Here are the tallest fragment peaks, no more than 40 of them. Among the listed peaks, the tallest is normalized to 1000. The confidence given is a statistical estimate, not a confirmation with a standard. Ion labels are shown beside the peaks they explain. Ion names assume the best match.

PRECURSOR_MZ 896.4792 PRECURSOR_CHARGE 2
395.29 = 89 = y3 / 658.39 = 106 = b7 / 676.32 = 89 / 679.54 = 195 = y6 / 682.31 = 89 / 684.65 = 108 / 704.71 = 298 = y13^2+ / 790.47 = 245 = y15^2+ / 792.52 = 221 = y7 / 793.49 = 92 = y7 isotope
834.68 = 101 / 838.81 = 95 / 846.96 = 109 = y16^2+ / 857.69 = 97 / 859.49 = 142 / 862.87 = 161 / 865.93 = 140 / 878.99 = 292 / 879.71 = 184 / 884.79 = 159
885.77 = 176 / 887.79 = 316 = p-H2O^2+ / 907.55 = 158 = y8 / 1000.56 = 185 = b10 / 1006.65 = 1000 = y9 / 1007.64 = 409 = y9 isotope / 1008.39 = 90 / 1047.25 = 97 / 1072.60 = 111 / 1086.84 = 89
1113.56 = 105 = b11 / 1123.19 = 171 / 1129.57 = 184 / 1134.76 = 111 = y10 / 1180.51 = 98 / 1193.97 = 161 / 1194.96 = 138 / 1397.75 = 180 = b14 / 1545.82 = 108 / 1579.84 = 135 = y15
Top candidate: VIGDTGDKVDIGNIFTK - confident
Formula: C79H130N20O27; Monoisotopic mass: 1790.9414 Da; Precursor error: +1.3 ppm; Share of listed intensity explained: 56%; Backbone bonds with an ion: 9 of 16; Neutral mass: 1790.944 Da

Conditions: Species in the dataset: Bathymodiolus thermophilus and Bathymodiolus azoricus. The sample: material: gill tissue. The digesting enzyme was trypsin. The fragment scans are low resolution (about ±0.5 m/z).